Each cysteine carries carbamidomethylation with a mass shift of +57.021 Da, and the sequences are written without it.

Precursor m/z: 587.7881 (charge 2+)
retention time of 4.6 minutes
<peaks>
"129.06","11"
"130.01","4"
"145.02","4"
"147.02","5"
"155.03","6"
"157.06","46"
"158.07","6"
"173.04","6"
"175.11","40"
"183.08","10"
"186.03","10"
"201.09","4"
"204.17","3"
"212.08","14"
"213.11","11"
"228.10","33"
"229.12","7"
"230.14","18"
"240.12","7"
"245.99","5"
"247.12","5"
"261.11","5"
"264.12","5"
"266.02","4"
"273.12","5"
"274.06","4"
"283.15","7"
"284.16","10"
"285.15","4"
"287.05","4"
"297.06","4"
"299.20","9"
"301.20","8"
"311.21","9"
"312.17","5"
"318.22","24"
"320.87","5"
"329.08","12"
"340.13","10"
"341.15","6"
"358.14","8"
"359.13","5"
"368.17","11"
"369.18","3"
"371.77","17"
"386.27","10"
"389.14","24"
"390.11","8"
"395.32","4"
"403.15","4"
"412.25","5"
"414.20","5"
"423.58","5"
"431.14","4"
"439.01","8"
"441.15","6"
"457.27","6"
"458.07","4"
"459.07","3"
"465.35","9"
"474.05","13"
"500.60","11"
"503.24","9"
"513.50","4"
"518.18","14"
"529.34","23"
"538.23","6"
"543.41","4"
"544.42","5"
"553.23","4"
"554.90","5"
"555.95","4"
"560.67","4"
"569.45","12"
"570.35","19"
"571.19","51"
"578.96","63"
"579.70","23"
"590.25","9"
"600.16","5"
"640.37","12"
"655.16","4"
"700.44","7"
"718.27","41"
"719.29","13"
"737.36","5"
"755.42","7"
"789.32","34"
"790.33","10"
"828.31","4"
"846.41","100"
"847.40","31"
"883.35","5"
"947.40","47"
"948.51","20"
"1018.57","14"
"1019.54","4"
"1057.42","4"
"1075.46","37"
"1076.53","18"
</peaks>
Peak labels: 129.06 -> a(2) or y(1)-18, 147.02 -> y(1), 157.06 -> b(2), 204.17 -> y(2), 228.10 -> b(3), 261.11 -> y(3), 301.20 -> a(4) or y(4)-17, 311.21 -> b(4)-18, 318.22 -> y(4), 329.08 -> b(4), 358.14 -> a(5), 368.17 -> b(5)-18, 386.27 -> b(5) or y(9)-18^2, 389.14 -> y(5), 390.11 -> y(5) iso1, 457.27 -> b(6), 465.35 -> y(11)-18^2, 518.18 -> y(6), 529.34 -> y(13)-18^2, 538.23 -> y(13)^2, 578.96 -> precursor-18^2, 718.27 -> y(8), 719.29 -> y(8) iso1, 789.32 -> y(9), 790.33 -> y(9) iso1, 828.31 -> y(10)-18, 846.41 -> y(10), 847.40 -> y(10) iso1, 947.40 -> y(11), 948.51 -> y(11) iso1, 1018.57 -> y(12), 1019.54 -> y(12) iso1, 1057.42 -> y(13)-18, 1075.46 -> y(13), 1076.53 -> y(13) iso1
Leading candidate: VGATGAEAEAGGGK
Match confidence: 99%
PTMs: none
Elemental formula: C47H79N15O20
Bond coverage: 12 of 13
Protein match: Myosin-1 (MYH1, P12882)
Residues: 625-638
Species: Homo sapiens
Precursor neutral mass: 1173.562 Da
Specificity: one end was not made by the enzyme

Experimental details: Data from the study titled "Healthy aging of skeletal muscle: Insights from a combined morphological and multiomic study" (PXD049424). Material from Homo sapiens was analysed. The sample: material: skeletal muscle biopsy; clinical group: healthy (no neuromuscular disorder); extract: whole tissue protein lysate, tryptic digest. Proteins were subjected to digestion with trypsin. The fragmentation method was HCD, and the measurements were made on Orbitrap Fusion Lumos. Fragment masses are of low resolution, good to about 0.5 m/z.